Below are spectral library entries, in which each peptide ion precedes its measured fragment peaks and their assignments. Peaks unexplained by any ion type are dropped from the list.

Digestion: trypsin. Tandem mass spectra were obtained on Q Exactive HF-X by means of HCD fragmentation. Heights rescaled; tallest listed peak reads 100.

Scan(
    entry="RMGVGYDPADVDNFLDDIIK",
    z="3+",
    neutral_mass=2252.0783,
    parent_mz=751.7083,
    data={120.082: (13, "Imm-F"), 129.104: (6, "y1-H2O"), 130.088: (7, "y1-NH3"), 136.078: (11, "Imm-Y"), 141.104: (4, "int. PA-CO"), 147.115: (15, "y1"), 169.099: (5, "int. PA"), 187.110: (9, "int. DV-CO"), 201.126: (3, "int. LD-CO"), 215.105: (6, "int. DV"), 229.121: (3, "int. LD"), 230.080: (4, "int. DN"), 233.168: (7, "int. FL-CO"), 260.200: (10, "y2"), 261.162: (5, "int. FL"), 284.128: (42, "int. DPA"), 336.122: (4, "int. GYD"), 344.148: (5, "int. LDD"), 373.284: (4, "y3"), 377.149: (3, "int. DNF"), 390.184: (5, "b7(2+)"), 399.156: (11, "int. DPAD"), 438.711: (12, "b8(2+)"), 444.244: (12, "b4"), 457.235: (4, "int. LDDI"), 474.227: (4, "b9(2+)"), 488.314: (9, "y4"), 490.236: (4, "int. DNFL"), 491.222: (3, "int. FLDD"), 498.227: (8, "int. PADVD"), 501.268: (9, "b5"), 531.744: (8, "b10(2+)"), 581.276: (4, "b11(2+)"), 603.343: (16, "y5"), 636.334: (3, "a6"), 664.332: (16, "b6"), 716.427: (27, "y6"), 729.367: (4, "y13-NH3(2+)"), 737.884: (6, "y13(2+)"), 769.351: (6, "b14(2+)"), 779.360: (100, "b7"), 863.496: (14, "y7"), 947.453: (14, "b9"), 977.540: (15, "y8"), 1062.480: (41, "b10"), 1075.544: (7, "y9-NH3"), 1092.569: (30, "y9"), 1161.553: (4, "b11"), 1191.634: (8, "y10"), 1276.580: (4, "b12"), 1289.652: (5, "y11-NH3"), 1306.669: (11, "y11")}
)
Probability: 99%

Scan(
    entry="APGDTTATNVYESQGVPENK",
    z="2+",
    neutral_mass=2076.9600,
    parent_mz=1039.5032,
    data={129.104: (3, "y1-H2O"), 141.104: (4, "a2"), 147.113: (3, "y1"), 169.099: (3, "b2"), 227.104: (3, "int. PE"), 244.131: (2, "y2-NH3"), 261.159: (14, "y2"), 270.112: (8, "int. PGD"), 341.150: (14, "b4"), 371.161: (3, "int. PGDT"), 442.199: (3, "b5"), 469.249: (4, "y4-H2O"), 470.230: (7, "y4-NH3"), 487.257: (100, "y4"), 525.235: (4, "b6-H2O"), 543.245: (4, "b6"), 586.323: (3, "y5"), 596.274: (3, "b7-H2O"), 614.285: (4, "b7"), 643.350: (7, "y6"), 697.324: (3, "b8-H2O"), 858.434: (8, "y8"), 911.432: (3, "b10-NH3"), 928.445: (6, "b10"), 987.486: (5, "y9"), 1030.994: (6, "p-NH3(2+)"), 1150.548: (10, "y10"), 1249.619: (3, "y11"), 1363.658: (3, "y12"), 1364.663: (3, "y12 isotope"), 1464.721: (6, "y13"), 1574.718: (3, "b16-NH3"), 1591.745: (7, "b16")}
)
Probability: 99%

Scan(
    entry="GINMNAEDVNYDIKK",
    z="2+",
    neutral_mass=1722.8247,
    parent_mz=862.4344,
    data={129.104: (76, "y1-H2O"), 143.120: (48, "a2"), 147.115: (32, "y1"), 171.115: (31, "b2"), 275.211: (25, "y2"), 285.159: (100, "b3"), 360.138: (13, "int. NMN"), 388.298: (19, "y3"), 503.327: (16, "y4"), 666.390: (13, "y5"), 720.355: (13, "y12(2+)"), 768.863: (13, "y13-NH3(2+)"), 777.380: (25, "y13(2+)"), 780.430: (27, "y6"), 853.916: (21, "p-NH3(2+)"), 879.503: (18, "y7"), 994.534: (29, "y8"), 1105.556: (12, "y9-H2O"), 1123.579: (54, "y9"), 1194.613: (55, "y10"), 1291.631: (14, "y11-NH3"), 1308.658: (49, "y11"), 1439.699: (15, "y12")}
)
Probability: 99%

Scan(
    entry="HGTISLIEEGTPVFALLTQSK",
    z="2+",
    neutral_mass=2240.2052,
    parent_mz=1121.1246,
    data={110.073: (37, "Imm-H"), 120.082: (13, "Imm-F"), 129.104: (14, "y1-H2O"), 195.090: (78, "b2"), 234.148: (34, "y2"), 296.139: (55, "b3"), 344.199: (24, "y3-H2O"), 345.180: (15, "y3-NH3"), 362.208: (31, "y3"), 381.228: (15, "a4"), 391.213: (26, "b4-H2O"), 409.224: (64, "b4"), 415.240: (15, "int. PVFA"), 445.247: (13, "y4-H2O"), 463.257: (100, "y4"), 478.247: (28, "b5-H2O"), 496.257: (34, "b5"), 576.342: (58, "y5"), 581.348: (19, "a6"), 591.332: (57, "b6-H2O"), 609.342: (78, "b6"), 689.427: (39, "y6"), 694.434: (18, "a7"), 704.418: (21, "b7-H2O"), 722.429: (99, "b7"), 741.396: (16, "b14(2+)"), 760.468: (28, "y7"), 776.912: (27, "b15(2+)"), 833.458: (20, "b16(2+)"), 851.472: (48, "b8"), 907.536: (32, "y8"), 980.517: (56, "b9"), 1037.537: (19, "b10"), 1103.654: (97, "y10"), 1112.122: (82, "p-H2O(2+)"), 1138.587: (65, "b11"), 1204.704: (14, "y11"), 1261.730: (49, "y12"), 1334.711: (19, "b13"), 1390.774: (33, "y13"), 1481.780: (13, "b14"), 1519.819: (66, "y14"), 1552.826: (20, "b15"), 1632.903: (35, "y15"), 1665.909: (17, "b16")}
)
Probability: 99%